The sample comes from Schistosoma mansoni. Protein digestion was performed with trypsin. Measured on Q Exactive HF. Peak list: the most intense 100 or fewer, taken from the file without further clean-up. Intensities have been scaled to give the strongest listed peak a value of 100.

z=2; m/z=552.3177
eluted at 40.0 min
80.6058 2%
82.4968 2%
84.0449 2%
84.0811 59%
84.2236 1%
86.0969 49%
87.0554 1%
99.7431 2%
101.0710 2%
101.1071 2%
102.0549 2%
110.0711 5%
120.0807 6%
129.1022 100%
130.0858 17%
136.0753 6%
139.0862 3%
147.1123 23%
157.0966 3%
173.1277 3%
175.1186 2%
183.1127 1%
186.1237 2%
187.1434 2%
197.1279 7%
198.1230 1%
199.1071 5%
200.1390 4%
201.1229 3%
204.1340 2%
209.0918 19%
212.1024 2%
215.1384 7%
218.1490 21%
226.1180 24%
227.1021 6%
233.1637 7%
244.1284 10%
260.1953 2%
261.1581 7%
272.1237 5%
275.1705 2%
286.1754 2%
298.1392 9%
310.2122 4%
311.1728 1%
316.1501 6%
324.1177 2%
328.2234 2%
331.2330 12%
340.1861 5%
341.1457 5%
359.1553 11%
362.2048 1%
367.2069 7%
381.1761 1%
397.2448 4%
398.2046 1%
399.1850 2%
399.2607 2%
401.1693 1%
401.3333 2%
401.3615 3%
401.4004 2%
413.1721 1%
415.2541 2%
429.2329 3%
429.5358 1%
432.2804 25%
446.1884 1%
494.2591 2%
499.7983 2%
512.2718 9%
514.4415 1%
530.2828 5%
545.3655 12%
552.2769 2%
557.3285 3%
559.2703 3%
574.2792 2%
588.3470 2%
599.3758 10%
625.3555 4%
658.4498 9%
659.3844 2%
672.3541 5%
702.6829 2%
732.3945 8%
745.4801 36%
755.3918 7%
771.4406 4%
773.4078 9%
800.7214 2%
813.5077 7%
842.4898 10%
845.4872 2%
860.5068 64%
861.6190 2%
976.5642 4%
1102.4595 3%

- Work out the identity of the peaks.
  y1+ +K at 147.11, y2+ +A at 218.15, y3+ +L at 331.23, y4+ +T at 432.28, y5+ +I at 545.37, y6+ +L at 658.45, y7+ +S at 745.48, y8+ +D at 860.51, b2+ +DK at 244.13, b3+ +D at 359.16, b4+ +S at 446.19, b5+ +L at 559.27, b6+ +I at 672.35, b7+ +T at 773.41, y1-H2O+ at 129.10, y1-NH3+ at 130.09, y2-H2O+ at 200.14, y2-NH3+ at 201.12, y4-NH3+ at 415.25, y8-H2O+ at 842.49, b2-H2O+ at 226.12, b2-NH3+ at 227.10, b3-H2O+ at 341.15, b7-H2O+ at 755.39, int(IT-CO) at 187.14, int(IT-H2O) at 197.13, int(IT) at 215.14, int(TLA) at 286.18, int(DSL-H2O) at 298.14, int(LIT-H2O) at 310.21, int(DSL) at 316.15, int(LIT) at 328.22, int(ITLA) at 399.26, int(DSLI) at 429.23, imm. K-NH3 at 84.08, imm. L/I at 86.10, imm. K at 101.11

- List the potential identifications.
  DKDSLITLAK
How sure: 99%
Probably mixed in: KYLTPEIIK, charge 2, m/z 552.84; its peaks: y2+ at 260.20, y5+ at 599.38, b6+ at 732.39, y7+ at 813.51, y8+ at 976.56